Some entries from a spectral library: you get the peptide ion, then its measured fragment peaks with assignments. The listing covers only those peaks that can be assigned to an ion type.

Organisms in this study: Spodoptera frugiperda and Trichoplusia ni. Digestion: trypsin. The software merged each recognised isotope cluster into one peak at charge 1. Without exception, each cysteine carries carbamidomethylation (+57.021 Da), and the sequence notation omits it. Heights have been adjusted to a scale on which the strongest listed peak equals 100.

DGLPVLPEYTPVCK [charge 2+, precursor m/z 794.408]
[993.471 100] <y8>
[197.129 37] <internal-PV>
[503.265 32] <y4>
[169.134 22] <internal-PV-CO>
[310.214 17] <internal-LPV>
[1106.561 15] <y9>
[1302.689 9] <y11>
[307.144 7] <y2>
[604.314 7] <y5>
[227.102 5] <internal-PE>
[286.139 4] <b3>
[133.043 4] <imm C(cam)>
[482.266 3] <b5>
[383.193 3] <b4>
[390.167 3] <internal-PEY>
[687.339 3] <internal-PEYTPV>
[147.113 3] <y1>
[454.265 3] <a5>
[136.075 2] <imm Y>
[129.102 2] <y1-H2O>
Est. probability: 0.99